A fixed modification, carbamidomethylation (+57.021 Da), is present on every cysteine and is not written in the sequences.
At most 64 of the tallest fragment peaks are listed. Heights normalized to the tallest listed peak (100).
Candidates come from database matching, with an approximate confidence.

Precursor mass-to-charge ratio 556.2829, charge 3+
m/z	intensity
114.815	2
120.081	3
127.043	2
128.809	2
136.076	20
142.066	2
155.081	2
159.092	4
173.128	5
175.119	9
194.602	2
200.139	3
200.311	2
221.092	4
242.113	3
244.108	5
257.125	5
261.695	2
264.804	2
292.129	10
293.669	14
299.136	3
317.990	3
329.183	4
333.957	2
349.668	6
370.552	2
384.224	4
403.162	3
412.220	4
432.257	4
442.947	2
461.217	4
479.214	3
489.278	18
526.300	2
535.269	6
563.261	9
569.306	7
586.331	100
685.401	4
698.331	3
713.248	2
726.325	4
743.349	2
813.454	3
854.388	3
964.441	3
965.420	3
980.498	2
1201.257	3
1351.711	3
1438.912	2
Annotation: 175.119 y1+ +R; 432.257 y4+ +SGL; 489.278 y5+ +G; 586.331 y6+ +P; 293.669 y6++; 685.401 y7+ +V; 813.454 y8+ +Q; 221.092 b2+ +YG; 563.261 b5+ +VGW; 726.325 b6+ +Y; 854.388 b7+ +Q; 569.306 y6-NH3+; 965.420 b8-NH3+; 535.269 a5+; 698.331 a6+; 155.081 int(PG); 242.113 int(PGS); 244.108 int(GW); 257.125 int(QQ); 292.129 int(YQ); 299.136 int(PGSG); 412.220 int(PGSGL); 136.076 Y immonium; 159.092 W immonium
Leading candidate: YGVGWYQQVPGSGLR, 99%
Elemental formula: C77H111N21O21
Calculated monoisotopic mass: 1665.8263 Da
Error: +0.3 ppm
Cleavages seen: 9 of 14
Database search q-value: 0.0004
Measured neutral mass: 1665.827 Da

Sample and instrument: Protein digestion was performed with trypsin. The spectra were recorded on Q Exactive.